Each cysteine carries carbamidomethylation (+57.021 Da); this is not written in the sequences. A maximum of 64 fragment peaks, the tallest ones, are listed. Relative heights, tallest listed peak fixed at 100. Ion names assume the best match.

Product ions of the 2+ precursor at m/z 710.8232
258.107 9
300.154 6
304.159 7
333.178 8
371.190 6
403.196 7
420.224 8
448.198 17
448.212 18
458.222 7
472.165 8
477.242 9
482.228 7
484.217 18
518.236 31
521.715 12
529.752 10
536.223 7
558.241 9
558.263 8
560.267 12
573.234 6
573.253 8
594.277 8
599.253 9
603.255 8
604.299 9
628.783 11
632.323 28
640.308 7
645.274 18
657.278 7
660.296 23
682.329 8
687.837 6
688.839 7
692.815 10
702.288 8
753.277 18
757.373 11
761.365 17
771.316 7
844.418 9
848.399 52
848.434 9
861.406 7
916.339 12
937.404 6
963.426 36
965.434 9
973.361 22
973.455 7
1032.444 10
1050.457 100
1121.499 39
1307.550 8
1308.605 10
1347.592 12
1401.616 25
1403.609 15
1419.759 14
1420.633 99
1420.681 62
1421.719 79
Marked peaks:
333.18  y3+ +ADK
448.20  y4+ +D
632.32  y6+ +LA
761.37  y7+ +E
848.40  y8+ +S
963.43  y9+ +D
1050.46  y10+ +S
1121.50  y11+ +A
1307.55  y13+ +GE
300.15  b3+ +LGE
371.19  b4+ +A
458.22  b5+ +S
573.25  b6+ +D
660.30  b7+ +S
973.46  b10+ +ELA
1032.44  y10-H2O+
645.27  y13-H2O++
771.32  b8-H2O+
1420.63  precursor+
258.11  internal GEA
Suggested sequence: LGEASDSELADADK
Posterior probability: 99%
Alternative assignments: n/a
Calculated monoisotopic mass: 1419.6365 Da
Mass error: -3.3 ppm
Bonds covered: 9 of 13
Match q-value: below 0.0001
Protein's organism: Mus musculus
Order not fixed by the main ion series: G2-E3, L9-A10, A12-K14

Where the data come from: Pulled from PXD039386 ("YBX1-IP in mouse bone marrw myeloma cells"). This sample is of Mus musculus origin. Cell lysis, YBX1 immunoprecipitation, SDS-PAGE, in-gel reduction (DTT), alkylation (iodoacetamide) and trypsin digestion, peptide extraction with acetonitrile/formic acid; LC-MS/MS on Q Exactive HF. Sample details: material: bone marrow myeloma cells; treatment: immunoprecipitation with anti-YBX1 antibody; extract: YBX1 immunoprecipitate, in-gel trypsin digest. The sample was digested using trypsin. The measurements used Q Exactive HF as the mass spectrometer and CID for fragmentation.